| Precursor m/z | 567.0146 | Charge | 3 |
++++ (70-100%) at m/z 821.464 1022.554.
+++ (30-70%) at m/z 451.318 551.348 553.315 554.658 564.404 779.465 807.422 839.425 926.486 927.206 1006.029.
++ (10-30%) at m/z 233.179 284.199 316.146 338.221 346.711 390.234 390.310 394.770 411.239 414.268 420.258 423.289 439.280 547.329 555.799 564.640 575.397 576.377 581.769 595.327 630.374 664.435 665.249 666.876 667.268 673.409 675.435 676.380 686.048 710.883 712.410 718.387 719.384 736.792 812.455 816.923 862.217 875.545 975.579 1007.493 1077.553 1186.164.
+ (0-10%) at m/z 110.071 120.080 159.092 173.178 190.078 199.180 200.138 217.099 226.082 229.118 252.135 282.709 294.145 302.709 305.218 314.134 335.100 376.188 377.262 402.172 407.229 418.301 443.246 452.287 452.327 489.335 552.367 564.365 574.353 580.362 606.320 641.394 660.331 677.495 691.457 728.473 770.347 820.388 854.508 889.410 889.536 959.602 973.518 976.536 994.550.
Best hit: (tmtpro)-FVIDENILK(tmtpro) [99%]
PTMs: a TMTpro tag on the N-terminus and a TMTpro tag on K9
Precursor mass error: +0.4 ppm
Cleavages seen: 7 of 8
Protein match: Hydroxysteroid dehydrogenase-like protein 2 (HSDL2, Q6YN16)
Organism: Homo sapiens
Order not fixed by the main ion series: E5-N6
Fragment annotation: 451.318 = y1, 564.404 = y2, 282.709 = y2++, 677.495 = y3, 452.287 = b1, 551.348 = b2, 664.435 = b3, 779.465 = b4, 1022.554 = b6, 994.550 = a6, 120.080 = F immonium, 305.218 = tag ion

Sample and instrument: This one is from Homo sapiens. Experimental condition: run type: fraction series; material: spinal cord tissue; extract: high-pH reversed-phase peptide fraction; fraction: 05. Proteins were cut into peptides with trypsin. The spectra come from Orbitrap Astral, and fragmentation was by HCD.